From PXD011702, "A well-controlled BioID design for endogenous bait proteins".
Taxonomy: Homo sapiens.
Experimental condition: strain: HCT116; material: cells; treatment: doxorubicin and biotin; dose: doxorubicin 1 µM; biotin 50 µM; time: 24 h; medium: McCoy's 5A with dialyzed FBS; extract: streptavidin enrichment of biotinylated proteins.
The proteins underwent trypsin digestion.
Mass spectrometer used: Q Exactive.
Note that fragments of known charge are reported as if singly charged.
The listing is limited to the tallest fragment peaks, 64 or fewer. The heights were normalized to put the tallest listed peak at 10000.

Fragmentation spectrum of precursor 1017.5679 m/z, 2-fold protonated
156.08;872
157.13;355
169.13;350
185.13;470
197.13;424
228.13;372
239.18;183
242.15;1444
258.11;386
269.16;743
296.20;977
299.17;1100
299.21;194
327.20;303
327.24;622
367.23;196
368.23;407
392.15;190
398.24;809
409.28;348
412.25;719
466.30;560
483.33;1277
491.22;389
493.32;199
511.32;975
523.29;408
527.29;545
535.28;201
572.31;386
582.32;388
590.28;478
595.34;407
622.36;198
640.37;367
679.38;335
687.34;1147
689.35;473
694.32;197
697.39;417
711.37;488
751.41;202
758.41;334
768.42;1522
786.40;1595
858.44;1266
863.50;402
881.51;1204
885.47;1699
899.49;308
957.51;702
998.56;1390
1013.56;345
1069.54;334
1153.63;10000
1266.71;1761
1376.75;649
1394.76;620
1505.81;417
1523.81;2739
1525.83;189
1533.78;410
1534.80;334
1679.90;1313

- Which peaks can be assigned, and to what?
  156.08: y1; 157.13: a2; 169.13: internal PV-CO; 185.13: b2; 197.13: internal PV; 228.13: internal GLG; 242.15: b3; 258.11: internal EQ; 269.16: y2; 296.20: internal PVV; 327.20: internal GLGV; 368.23: y3; 392.15: internal FED; 409.28: internal LPVV; 412.25: b5; 483.33: a6; 491.22: internal VFED; 493.32: b6-H2O; 511.32: b6; 572.31: internal PVVFE; 582.32: y5; 622.36: b7-H2O; 640.37: b7; 687.34: internal PVVFED; 711.37: y6; 768.42: b8; 858.44: y7; 863.50: b9-H2O; 881.51: b9; 957.51: y8; 1153.63: y10; 1266.71: y11; 1376.75: y12-H2O; 1394.76: y12; 1505.81: y13-H2O; 1523.81: y13; 1679.90: y15

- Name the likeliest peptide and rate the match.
  ALGLGVEQLPVVFEDVVLH (confidence 99%)

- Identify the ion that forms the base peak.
  m/z 1153.63 represents y10, namely the last 10 residues (PVVFEDVVLH), charge 1+.

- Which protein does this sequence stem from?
  Fatty acid synthase (FASN, P49327), residues 902 to 920.